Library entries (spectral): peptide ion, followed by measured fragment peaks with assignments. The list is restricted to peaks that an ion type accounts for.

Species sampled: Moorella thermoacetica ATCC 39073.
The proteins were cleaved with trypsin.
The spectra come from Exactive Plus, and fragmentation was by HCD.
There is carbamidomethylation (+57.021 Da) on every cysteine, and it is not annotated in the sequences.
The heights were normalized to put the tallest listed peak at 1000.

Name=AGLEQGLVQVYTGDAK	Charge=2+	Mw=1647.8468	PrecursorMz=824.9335
Peak,peak_mz,RA,label
1,129.066,149,b2
2,129.102,575,y1-H2O
3,130.086,136,y1-NH3
4,136.076,588,imm Y
5,143.118,248,int. GL-CO
6,147.113,224,y1
7,171.113,208,int. GL
8,215.138,155,int. LE-CO
9,218.150,494,y2
10,228.134,185,int. VQ
11,240.097,229,int. EQ-H2O
12,242.149,590,b3
13,243.132,284,int. LE
14,258.108,236,int. EQ
15,299.171,186,int. QGL
16,300.154,161,int. GLE
17,343.197,215,a4
18,353.181,132,b4-H2O
19,371.192,454,b4
20,390.198,341,y4
21,428.212,127,int. GLEQ
22,491.245,687,y5
23,499.247,117,b5
24,538.260,124,b6-H2O
25,630.832,143,y12-H2O 2+
26,654.308,964,y6
27,669.357,152,b7
28,753.376,587,y7
29,863.423,143,y8-H2O
30,864.409,381,y8-NH3
31,881.434,735,y8
32,980.502,944,y9
33,1093.586,265,y10
34,1150.609,1000,y11
35,1261.640,330,y12-NH3
36,1278.670,283,y12
$$$$
Certainty: 0.99

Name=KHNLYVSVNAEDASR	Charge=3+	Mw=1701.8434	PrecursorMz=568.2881
Peak,peak_mz,RA,label
1,136.076,621,imm Y
2,158.092,172,y1-NH3
3,159.113,245,int. VS-CO
4,175.119,464,y1
5,186.087,84,int. NA
6,187.108,135,int. VS
7,214.119,69,int. VN
8,245.124,78,y2-NH3
9,262.151,83,y2
10,266.161,86,b2
11,328.679,78,b5 2+
12,333.188,453,y3
13,391.198,67,int. NLY
14,412.726,114,b7-H2O 2+
15,421.730,89,b7 2+
16,448.214,517,y4
17,493.290,100,b4
18,528.258,66,int. HNLY
19,577.257,573,y5
20,639.323,69,b5-NH3
21,648.294,612,y6
22,656.351,212,b5
23,745.308,295,y7-NH3
24,755.417,143,b6
25,762.336,1000,y7
26,824.440,224,b7-H2O
27,842.450,283,b7
28,861.406,150,y8
29,931.410,149,y9-NH3
30,941.527,71,b8
31,948.439,257,y9
$$$$
Certainty: 0.99

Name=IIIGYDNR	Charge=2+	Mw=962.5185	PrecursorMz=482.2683
Peak,peak_mz,RA,label
1,86.097,1000,imm L/I
2,87.056,11,imm N
3,112.087,22,imm R-NH3
4,136.076,57,imm Y
5,143.118,19,int. IG-CO
6,158.093,20,y1-NH3
7,171.113,21,int. IG
8,175.119,95,y1
9,199.181,438,a2
10,227.176,168,b2
11,272.136,31,y2-NH3
12,289.162,211,y2
13,404.190,16,y3
14,567.250,23,y4
15,624.274,165,y5
16,720.331,13,y6-NH3
17,737.358,274,y6
18,850.440,22,y7
$$$$
Certainty: 0.99

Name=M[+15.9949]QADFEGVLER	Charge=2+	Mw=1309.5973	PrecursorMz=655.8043
Peak,peak_mz,RA,label
1,101.071,283,imm Q
2,102.055,89,imm E
3,120.081,301,imm F
4,158.092,76,y1-NH3
5,175.119,653,y1
6,185.165,143,int. VL-CO
7,212.103,247,b2-CH4SO
8,213.160,82,int. VL
9,259.074,238,b2-NH3
10,276.101,562,b2
11,283.140,169,b3-CH4SO
12,304.161,136,y2
13,347.138,341,b3
14,417.245,289,y3
15,462.163,129,b4
16,573.337,707,y5
17,623.806,91,prec-CH4SO 2+
18,702.378,452,y6
19,849.445,629,y7
20,964.471,817,y8
21,1035.509,1000,y9
22,1146.543,141,y10-NH3
23,1163.564,103,y10
$$$$
Certainty: 0.99

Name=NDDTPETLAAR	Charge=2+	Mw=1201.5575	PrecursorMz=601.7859
Peak,peak_mz,RA,label
1,84.045,117,imm E-H2O
2,86.097,1000,imm L/I
3,87.056,67,a1
4,88.040,74,imm D
5,102.055,116,imm E
6,112.087,146,imm R-NH3
7,158.093,177,y1-NH3
8,175.119,524,y1
9,246.156,97,y2
10,317.192,69,y3
11,379.212,66,y7 2+
12,544.760,92,y10 2+
13,592.792,53,prec-H2O 2+
14,757.422,273,y7
15,858.459,64,y8
$$$$
Certainty: 0.99